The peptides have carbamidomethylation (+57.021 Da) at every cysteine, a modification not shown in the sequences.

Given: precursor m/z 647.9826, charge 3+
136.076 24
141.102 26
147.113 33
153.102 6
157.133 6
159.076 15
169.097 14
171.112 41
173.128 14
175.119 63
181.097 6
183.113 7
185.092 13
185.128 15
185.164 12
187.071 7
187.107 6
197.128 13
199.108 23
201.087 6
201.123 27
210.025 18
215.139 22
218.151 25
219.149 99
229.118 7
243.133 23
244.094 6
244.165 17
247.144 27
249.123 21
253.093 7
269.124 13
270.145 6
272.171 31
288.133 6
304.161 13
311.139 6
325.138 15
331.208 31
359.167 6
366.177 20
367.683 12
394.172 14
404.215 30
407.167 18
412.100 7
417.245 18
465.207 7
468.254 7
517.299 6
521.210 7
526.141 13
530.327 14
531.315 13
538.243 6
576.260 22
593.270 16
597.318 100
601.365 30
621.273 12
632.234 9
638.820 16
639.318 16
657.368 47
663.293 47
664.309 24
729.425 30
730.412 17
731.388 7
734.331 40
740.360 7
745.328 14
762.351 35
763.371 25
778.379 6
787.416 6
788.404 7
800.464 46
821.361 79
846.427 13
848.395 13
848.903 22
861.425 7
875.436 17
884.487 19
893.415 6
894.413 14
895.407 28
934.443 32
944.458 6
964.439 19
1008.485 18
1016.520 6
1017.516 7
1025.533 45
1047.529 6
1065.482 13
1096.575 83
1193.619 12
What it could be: {"FVPGHDNQLLSASGDGEAK": "near certain, 99%"}
Formula: C83H128N24O30; Mass error: +1.6 ppm; Explained intensity: 30%; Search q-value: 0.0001; Protein's organism: Phaeocystis antarctica; Neutral mass: 1940.926 Da; Residues whose order the peaks leave open: F1-V2, P3-Q8, G14-D15, G16-E17
Peak labels: y(1) 147.113, y(2)-NH3 201.123, y(2) 218.151, a(2) 219.149, b(2) 247.144, y(4) 404.215, int PGHD 407.167, int PGHDN 521.210, y(6) 576.260, y(7) 663.293, y(8) 734.331, y(15)-H2O^2 762.351, y(9) 821.361, y(17)^2 848.395, y(17)^2 iso1 848.903, b(8) 895.407, y(10) 934.443, b(9) 1008.485, y(11) 1047.529

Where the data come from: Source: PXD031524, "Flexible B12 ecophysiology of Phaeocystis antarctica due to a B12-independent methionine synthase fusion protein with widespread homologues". The material is from Phaeocystis antarctica. Cleaved with trypsin. What were the spectra measured on? Q Exactive.